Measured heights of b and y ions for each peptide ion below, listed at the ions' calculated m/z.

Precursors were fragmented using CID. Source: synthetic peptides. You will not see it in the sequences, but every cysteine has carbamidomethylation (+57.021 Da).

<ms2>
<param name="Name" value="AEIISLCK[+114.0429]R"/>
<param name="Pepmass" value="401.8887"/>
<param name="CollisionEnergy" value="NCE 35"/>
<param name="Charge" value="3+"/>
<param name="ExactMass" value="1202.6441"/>
<moz>175.1190 201.0870 289.1474 314.1711 345.6894 389.2054 417.2568 427.2551 445.7475 502.2895 514.2871 566.8108 577.2875 690.3716 777.4036</moz>
<ab>60 230 30 90 40 180 40 20 390 1000 10 60 50 10 70</ab>
<ion>"y1" "b2" "y3++" "b3" "y4++" "y5++" "y2" "b4" "y6++" "y7++" "b5" "y8++" "y3" "y4" "y5"</ion>
</ms2>

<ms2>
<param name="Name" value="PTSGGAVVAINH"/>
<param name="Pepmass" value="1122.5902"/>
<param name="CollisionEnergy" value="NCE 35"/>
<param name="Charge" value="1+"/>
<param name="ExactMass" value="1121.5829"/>
<moz>383.2037 400.1827 454.2408 471.2198 553.3093 570.2882 652.3777 669.3566 723.4148 740.3937 780.4363 837.4577 853.4778 924.4897 967.5208 1025.5375</moz>
<ab>30 10 300 170 330 440 120 520 60 850 90 210 1000 270 700 60</ab>
<ion>"y3" "b5" "y4" "b6" "y5" "b7" "y6" "b8" "y7" "b9" "y8" "y9" "b10" "y10" "b11" "y11"</ion>
</ms2>

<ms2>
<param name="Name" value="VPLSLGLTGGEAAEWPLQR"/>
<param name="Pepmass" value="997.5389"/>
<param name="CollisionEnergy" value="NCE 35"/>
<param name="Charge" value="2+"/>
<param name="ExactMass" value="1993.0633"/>
<moz>310.2125 397.2445 416.2616 510.3286 513.3143 567.3501 657.8255 680.4341 699.3937 714.3675 781.4818 799.4203 828.4363 838.5033 842.9363 895.5247 899.4734 948.0047 970.5105 1024.5674 1095.6045 1099.5531 1156.5746 1166.6416 1213.5961 1295.6842 1314.6437 1427.7278 1481.7634 1484.7493 1578.8163 1597.8333 1684.8654 1691.9003 1797.9493 1819.9589</moz>
<ab>10 20 30 60 1000 50 20 120 820 10 80 20 320 80 60 60 330 220 400 190 210 120 260 170 780 460 560 150 630 500 10 90 70 30 20 90</ab>
<ion>"b3" "b4" "y3" "b5" "y4" "b6" "y12++" "b7" "y5" "y13++" "b8" "y15++" "y6" "b9" "y16++" "b10" "y7" "y18++" "y8" "b11" "b12" "y9" "y10" "b13" "y11" "b14" "y12" "y13" "b15" "y14" "b16" "y15" "y16" "b17" "y17" "b18"</ion>
</ms2>

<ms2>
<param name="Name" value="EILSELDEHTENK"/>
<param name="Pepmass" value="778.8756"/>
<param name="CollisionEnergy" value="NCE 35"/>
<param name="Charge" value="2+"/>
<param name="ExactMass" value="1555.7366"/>
<moz>243.1339 261.1557 356.2180 390.1983 443.2500 491.2460 493.2329 557.7542 572.2926 601.2702 628.3049 648.8013 657.8123 685.3767 714.3542 757.3475 800.4036 872.3745 985.4585 1066.5051 1114.5011 1167.5529 1201.5331 1296.5955 1314.6172 1410.6383</moz>
<ab>136 182 91 45 45 364 91 45 182 409 364 273 1000 136 318 636 136 727 864 318 409 182 864 364 318 136</ab>
<ion>"b2" "y2" "b3" "y3" "b4" "y4" "y8++" "y9++" "b5" "y10++" "y5" "b11++" "y11++" "b6" "y12++" "y6" "b7" "y7" "y8" "b9" "y9" "b10" "y10" "b11" "y11" "b12"</ion>
</ms2>

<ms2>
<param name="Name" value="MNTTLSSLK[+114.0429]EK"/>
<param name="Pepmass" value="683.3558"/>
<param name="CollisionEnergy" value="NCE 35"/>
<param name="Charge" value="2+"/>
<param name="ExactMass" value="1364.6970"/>
<moz>246.0907 276.1554 347.1384 403.2243 448.1860 459.7664 518.2933 561.2701 610.3030 617.8355 631.3774 648.3021 718.4094 735.3342 805.4414 848.4182 918.5255 1019.5731 1090.5562 1120.6208 1219.5988 1234.6637</moz>
<ab>80 40 70 20 40 10 240 260 20 110 180 80 340 10 1000 40 320 260 60 170 80 20</ab>
<ion>"b2" "y2" "b3" "y6++" "b4" "y7++" "y3" "b5" "b10++" "y10++" "y4" "b6" "y5" "b7" "y6" "b8" "y7" "y8" "b9" "y9" "b10" "y10"</ion>
</ms2>

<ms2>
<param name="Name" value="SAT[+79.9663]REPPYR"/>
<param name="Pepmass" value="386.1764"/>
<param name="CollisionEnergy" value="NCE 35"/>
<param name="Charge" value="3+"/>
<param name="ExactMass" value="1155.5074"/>
<moz>159.0764 175.1190 218.1212 248.5994 266.6476 313.1207 338.1823 340.0904 361.6471 409.2194 410.1735 435.2350 491.7051 499.7264 532.2878 535.2449 625.2341</moz>
<ab>50 20 20 10 1000 340 30 10 230 20 10 300 30 120 190 20 310</ab>
<ion>"b2" "y1" "y3++" "b4++" "y4++" "b5++" "y2" "b3" "b6++" "y6++" "b7++" "y3" "b8++" "y7++" "y4" "y8++" "b5"</ion>
</ms2>

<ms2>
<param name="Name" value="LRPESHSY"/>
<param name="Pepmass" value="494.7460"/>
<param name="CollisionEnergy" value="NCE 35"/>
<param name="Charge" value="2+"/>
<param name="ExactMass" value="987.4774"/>
<moz>182.0812 269.1132 270.1924 360.6930 367.2452 404.2090 406.1721 583.3198 719.2995 720.3787 807.4108</moz>
<ab>70 220 130 400 10 1000 30 80 170 440 10</ab>
<ion>"y1" "y2" "b2" "b6++" "b3" "b7++" "y3" "b5" "y6" "b6" "b7"</ion>
</ms2>

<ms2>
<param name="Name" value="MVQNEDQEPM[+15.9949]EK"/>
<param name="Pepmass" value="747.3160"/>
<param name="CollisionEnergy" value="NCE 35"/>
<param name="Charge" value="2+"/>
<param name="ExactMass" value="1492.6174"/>
<moz>231.1162 276.1554 359.1747 423.1908 473.2177 520.2436 568.2322 602.2603 632.2615 649.2861 681.7957 717.2872 777.3447 845.3458 892.3717 974.3884 1021.4142 1071.4412 1135.4572 1218.4766 1263.5157 1347.5192</moz>
<ab>20 20 80 20 40 1000 10 170 630 270 70 120 140 120 340 480 120 20 320 40 70 60</ab>
<ion>"b2" "y2" "b3" "y3" "b4" "y4" "y9++" "b5" "y10++" "y5" "y11++" "b6" "y6" "b7" "y7" "b8" "y8" "b9" "y9" "b10" "y10" "b11"</ion>
</ms2>

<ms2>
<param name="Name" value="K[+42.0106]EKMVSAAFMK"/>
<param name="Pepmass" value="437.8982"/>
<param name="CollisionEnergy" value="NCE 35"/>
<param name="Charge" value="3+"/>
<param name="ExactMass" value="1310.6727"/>
<moz>147.1128 213.1145 248.6330 278.1533 280.1490 284.1516 300.1554 327.6676 329.6833 373.1993 377.2018 408.7178 425.2217 428.2504 444.2364 496.2588 506.7696 517.7706 559.2908 567.2960 571.2908 583.2908 654.3279 658.3593 745.3913 753.3964 816.4284 887.4655</moz>
<ab>40 70 30 50 40 100 50 370 250 220 120 190 290 190 20 640 70 50 350 450 20 20 1000 380 170 80 30 10</ab>
<ion>"y1" "y3++" "y4++" "y2" "b4++" "y5++" "b2" "y6++" "b5++" "b6++" "y7++" "b7++" "y3" "b3" "b8++" "y4" "y9++" "b9++" "b4" "y5" "y10++" "b10++" "y6" "b5" "b6" "y7" "b7" "b8"</ion>
</ms2>

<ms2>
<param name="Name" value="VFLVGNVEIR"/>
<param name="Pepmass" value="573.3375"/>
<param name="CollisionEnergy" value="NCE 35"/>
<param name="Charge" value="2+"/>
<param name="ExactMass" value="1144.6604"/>
<moz>175.1190 247.1441 288.2030 315.6821 360.2282 417.2456 450.2691 459.2966 516.3140 523.8033 630.3610 687.3784 729.4294 786.4468 858.4720 899.5309 971.5560</moz>
<ab>20 350 80 40 420 190 260 390 120 60 150 1000 50 550 40 570 50</ab>
<ion>"y1" "b2" "y2" "y5++" "b3" "y3" "y8++" "b4" "y4" "y9++" "b6" "y6" "b7" "y7" "b8" "y8" "b9"</ion>
</ms2>